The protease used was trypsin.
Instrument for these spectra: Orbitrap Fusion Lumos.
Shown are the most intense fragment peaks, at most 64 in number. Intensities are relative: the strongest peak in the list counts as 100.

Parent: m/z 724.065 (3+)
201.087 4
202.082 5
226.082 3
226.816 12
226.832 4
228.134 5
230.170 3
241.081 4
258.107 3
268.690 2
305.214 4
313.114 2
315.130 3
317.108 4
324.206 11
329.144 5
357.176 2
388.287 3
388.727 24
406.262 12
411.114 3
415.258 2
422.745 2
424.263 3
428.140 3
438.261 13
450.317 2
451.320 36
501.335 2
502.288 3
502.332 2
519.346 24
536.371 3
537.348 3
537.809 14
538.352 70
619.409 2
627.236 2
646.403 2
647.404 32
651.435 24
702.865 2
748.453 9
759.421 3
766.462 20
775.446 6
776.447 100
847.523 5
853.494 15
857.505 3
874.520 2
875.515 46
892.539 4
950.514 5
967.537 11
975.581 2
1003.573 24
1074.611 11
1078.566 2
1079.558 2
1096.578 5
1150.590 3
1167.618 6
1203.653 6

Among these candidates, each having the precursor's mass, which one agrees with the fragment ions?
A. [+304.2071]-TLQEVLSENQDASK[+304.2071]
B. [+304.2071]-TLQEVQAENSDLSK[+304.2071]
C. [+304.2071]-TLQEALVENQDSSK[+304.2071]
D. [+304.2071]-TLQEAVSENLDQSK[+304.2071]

Candidate B, [+304.2071]-TLQEVQAENSDLSK[+304.2071].

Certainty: 99%
Fragment assignments: 451.320 (y1), 538.352 (y2), 651.435 (y3), 766.462 (y4), 853.494 (y5), 967.537 (y6), 1096.578 (y7), 1167.618 (y8), 406.262 (b1), 519.346 (b2), 647.404 (b3), 776.447 (b4), 875.515 (b5), 1003.573 (b6), 1074.611 (b7), 1203.653 (b8), 748.453 (y4-H2O), 950.514 (y6-NH3), 1078.566 (y7-H2O), 1079.558 (y7-NH3), 1150.590 (y8-NH3), 501.335 (b2-H2O), 759.421 (b4-NH3), 857.505 (b5-H2O), 619.409 (a3), 847.523 (a5), 975.581 (a6), 201.087 (internal-AE), 202.082 (internal-NS), 228.134 (internal-VQ), 258.107 (internal-QE), 315.130 (internal-AEN), 317.108 (internal-NSD), 329.144 (internal-QAE), 357.176 (internal-QEV), 305.214 (cleaved tag)